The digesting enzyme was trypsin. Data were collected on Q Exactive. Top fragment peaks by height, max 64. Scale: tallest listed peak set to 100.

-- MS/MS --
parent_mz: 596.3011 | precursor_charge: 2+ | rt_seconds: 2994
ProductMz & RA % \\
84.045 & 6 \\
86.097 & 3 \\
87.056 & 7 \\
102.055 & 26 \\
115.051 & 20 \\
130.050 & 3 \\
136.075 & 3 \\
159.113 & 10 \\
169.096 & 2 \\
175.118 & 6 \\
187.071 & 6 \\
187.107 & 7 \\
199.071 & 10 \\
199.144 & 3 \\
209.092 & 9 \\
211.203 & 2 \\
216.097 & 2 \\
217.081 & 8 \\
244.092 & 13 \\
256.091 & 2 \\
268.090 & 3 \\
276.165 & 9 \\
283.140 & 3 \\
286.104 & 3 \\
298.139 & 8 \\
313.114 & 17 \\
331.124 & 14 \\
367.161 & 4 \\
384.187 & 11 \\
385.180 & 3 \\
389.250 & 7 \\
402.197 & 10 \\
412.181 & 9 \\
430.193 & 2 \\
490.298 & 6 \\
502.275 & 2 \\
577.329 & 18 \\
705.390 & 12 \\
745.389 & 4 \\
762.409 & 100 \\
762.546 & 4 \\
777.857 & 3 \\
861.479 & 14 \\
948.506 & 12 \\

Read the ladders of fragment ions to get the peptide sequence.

The neutral mass is 1190.588 Da for the 2+ precursor at m/z 596.3011.

From a start of water plus a proton (19.018), the y ions read from the C-terminal end:
y1 175.118: +156.100 = R
y2 276.165: +101.047 = T
y3 389.250: +113.085 = L/I
y4 490.298: +101.048 = T
y5 577.329: +87.031 = S
y6 705.390: +128.061 = Q
y7 762.409: +57.019 = G
y8 861.479: +99.070 = V
y9 948.506: +87.027 = S
Between the last y ion and the whole peptide (MH+): 243.09 = tentatively D + Q, or E + N, or G + W, order unknown

Series: b; read from: N-terminus; start: a proton (1.007):
b? 115.051: +114.044 = a mass that would fit N, or G + G
b? 244.092: +129.041 = E
b? 331.124: +87.032 = S
b? 430.193: +99.069 = V

Reading, N- to C-terminus: [114.044]ESVGQSTLTR (unresolved stretches are given as masses). Read L as L or I.

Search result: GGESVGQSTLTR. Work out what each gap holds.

GG weighs 114.043, for the gap of 114.044.
The whole peptide comes to 1190.589 Da, against 1190.588 measured.

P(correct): 0.99
Explained peaks: imm. E-H2O = 84.045, imm. L/I = 86.097, a(2) = 87.056, imm. E = 102.055, b(2) = 115.051, internal-SV-CO = 159.113, internal-SV-H2O = 169.096, y(1) = 175.118, internal-GE = 187.071, internal-SV = 187.107, internal-ES-H2O = 199.071, a(3) = 216.097, internal-ES = 217.081, b(3) = 244.092, y(2) = 276.165, b(4)-H2O = 313.114, b(4) = 331.124, y(3) = 389.250, a(5) = 402.197, b(5)-H2O = 412.181, b(5) = 430.193, y(4) = 490.298, y(5) = 577.329, y(6) = 705.390, y(7)-NH3 = 745.389, y(7) = 762.409, y(8) = 861.479, y(9) = 948.506